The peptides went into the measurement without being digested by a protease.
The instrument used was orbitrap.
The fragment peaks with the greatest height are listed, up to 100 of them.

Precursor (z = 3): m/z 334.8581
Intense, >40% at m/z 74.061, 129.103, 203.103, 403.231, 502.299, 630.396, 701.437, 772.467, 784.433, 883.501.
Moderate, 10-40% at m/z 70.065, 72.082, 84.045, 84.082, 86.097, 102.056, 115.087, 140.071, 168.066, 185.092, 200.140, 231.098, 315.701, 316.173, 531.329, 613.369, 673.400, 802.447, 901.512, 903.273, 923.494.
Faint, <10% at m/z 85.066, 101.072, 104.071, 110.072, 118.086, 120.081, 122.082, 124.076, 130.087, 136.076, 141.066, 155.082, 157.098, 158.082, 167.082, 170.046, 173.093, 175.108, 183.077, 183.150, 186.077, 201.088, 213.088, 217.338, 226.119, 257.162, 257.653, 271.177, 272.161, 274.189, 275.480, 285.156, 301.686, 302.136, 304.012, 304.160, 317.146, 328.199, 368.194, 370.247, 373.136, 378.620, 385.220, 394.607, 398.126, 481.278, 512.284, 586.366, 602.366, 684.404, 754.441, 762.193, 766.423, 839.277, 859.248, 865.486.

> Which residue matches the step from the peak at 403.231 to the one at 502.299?
A residue mass of 99.068, that of valine (V), matches the observed gap of 99.068.

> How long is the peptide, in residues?
Its length is 9 residues.

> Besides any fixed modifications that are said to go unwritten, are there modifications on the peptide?
No modifications to list.

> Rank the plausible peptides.
- TEAAKVERV, 99%

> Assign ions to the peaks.
72.082 [V immonium], 74.061 [a1], 84.045 [E-H2O immonium], 84.082 [K-NH3 immonium], 102.056 [E immonium], 118.086 [y1], 173.093 [int. EA-CO], 183.077 [int. EA-H2O], 200.140 [int. AK], 201.088 [int. EA], 203.103 [a2], 213.088 [b2-H2O], 231.098 [b2], 257.162 [y2-NH3], 271.177 [int. AAK], 274.189 [y2], 302.136 [b3], 315.701 [y5++], 370.247 [int. AAKV], 385.220 [y3-H2O], 403.231 [y3], 502.299 [y4], 613.369 [y5-NH3], 630.396 [y5], 684.404 [y6-NH3], 701.437 [y6], 772.467 [y7], 883.501 [y8-H2O], 901.512 [y8]

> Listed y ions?
y1, y2, y3, y4, y5, y6, y7 and y8.

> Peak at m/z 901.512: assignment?
m/z 901.512 corresponds to y8, i.e. the last 8 residues (EAAKVERV), charge 1+.

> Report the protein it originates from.
FIGNL1-interacting regulator of recombination and mitosis (FIRRM, Q9NSG2), residues 755 to 763.